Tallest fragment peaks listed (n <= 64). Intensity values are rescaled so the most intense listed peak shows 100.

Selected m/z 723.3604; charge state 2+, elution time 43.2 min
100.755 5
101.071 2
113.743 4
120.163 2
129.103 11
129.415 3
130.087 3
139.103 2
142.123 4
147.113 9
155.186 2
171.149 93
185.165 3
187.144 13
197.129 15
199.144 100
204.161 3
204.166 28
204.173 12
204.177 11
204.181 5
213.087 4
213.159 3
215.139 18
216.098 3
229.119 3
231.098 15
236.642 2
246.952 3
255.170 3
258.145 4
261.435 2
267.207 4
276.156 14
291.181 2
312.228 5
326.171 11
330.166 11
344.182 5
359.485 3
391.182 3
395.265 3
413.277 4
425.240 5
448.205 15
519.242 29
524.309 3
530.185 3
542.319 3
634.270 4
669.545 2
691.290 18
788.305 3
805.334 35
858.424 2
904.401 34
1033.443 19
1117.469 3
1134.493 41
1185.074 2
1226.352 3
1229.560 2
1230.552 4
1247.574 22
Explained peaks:
ion	m/z
y1	147.113
y2	276.156
y3	391.182
y4	448.205
y5	519.242
y6	634.270
y7	691.290
y8	805.334
y9	904.401
y10	1033.443
y11	1134.493
y12	1247.574
b2	199.144
b3	312.228
b4	413.277
b5	542.319
y1-H2O	129.103
y1-NH3	130.087
y2-H2O	258.145
y8-NH3	788.305
y11-NH3	1117.469
y12-H2O	1229.560
y12-NH3	1230.552
b4-H2O	395.265
b5-H2O	524.309
a2	171.149
internal-VI-CO	185.165
internal-IT-CO	187.144
internal-IT-H2O	197.129
internal-TE-H2O	213.087
internal-VI	213.159
internal-IT	215.139
internal-EV	229.119
internal-TE	231.098
internal-ITE-H2O	326.171
internal-TEV	330.166
internal-ITE	344.182
Best hit: VVITEVNGDAGDEK
Probability: 0.99
Calculated monoisotopic mass: 1444.7046 Da | Precursor mass error: +1.2 ppm | Explained intensity: 83% | Cleavages seen: 12 of 13 | Precursor neutral mass: 1444.706 Da | Order not shown by the fragments: none

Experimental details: The peptides result from digestion with trypsin. The peptides were measured on Q Exactive.